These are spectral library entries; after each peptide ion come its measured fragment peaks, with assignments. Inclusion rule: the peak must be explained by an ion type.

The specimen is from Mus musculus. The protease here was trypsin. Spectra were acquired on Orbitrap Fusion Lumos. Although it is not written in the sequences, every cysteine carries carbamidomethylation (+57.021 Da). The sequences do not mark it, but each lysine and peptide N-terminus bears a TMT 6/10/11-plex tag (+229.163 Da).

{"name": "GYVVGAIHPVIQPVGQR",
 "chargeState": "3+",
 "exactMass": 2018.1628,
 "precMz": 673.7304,
 "mz": [136.076, 157.097, 158.093, 169.134, 175.119, 186.088, 197.129, 223.156, 226.119, 230.171, 235.119, 242.150, 251.151, 254.150, 285.156, 286.152, 287.192, 310.213, 325.187, 334.188, 343.173, 360.200, 382.209, 399.236, 422.261, 438.272, 442.242, 450.256, 459.269, 513.801, 514.302, 521.329, 535.325, 539.295, 549.324, 556.321, 620.398, 634.394, 648.393, 667.354, 684.380, 705.414, 748.456, 776.451, 797.464, 861.540, 889.535, 896.532, 976.561, 993.584, 998.598, 1026.594, 1130.644, 1131.646],
 "abundance": [4, 1, 4, 31, 14, 4, 26, 1, 1, 18, 7, 5, 2, 2, 1, 2, 7, 7, 2, 2, 5, 4, 6, 2, 8, 6, 2, 23, 2, 4, 4, 10, 1, 13, 37, 29, 3, 1, 19, 6, 9, 70, 25, 100, 24, 9, 31, 14, 5, 70, 2, 2, 4, 5],
 "ion": ["imm Y", "internal VG", "y1-NH3", "internal PV-CO", "y1", "internal GQ", "internal PV", "internal IH-CO", "internal QP", "whole tag", "internal HP", "internal IQ", "internal IH", "internal PVG", "internal VGQ", "y2-NH3", "b1", "internal PVI", "internal QPV", "internal HPV", "y3-NH3", "y3", "internal QPVG", "y7++", "a2", "internal PVIQ", "y4-NH3", "b2", "y4", "b8++", "b8++ iso1", "a3", "internal PVIQP", "y5-NH3", "b3", "y5", "a4", "internal PVIQPV", "b4", "y6-NH3", "y6", "b5", "a6", "b6", "y7", "a7", "b7", "y8", "y9-NH3", "y9", "a8", "b8", "y10", "y10 iso1"]}
Estimated confidence: 99%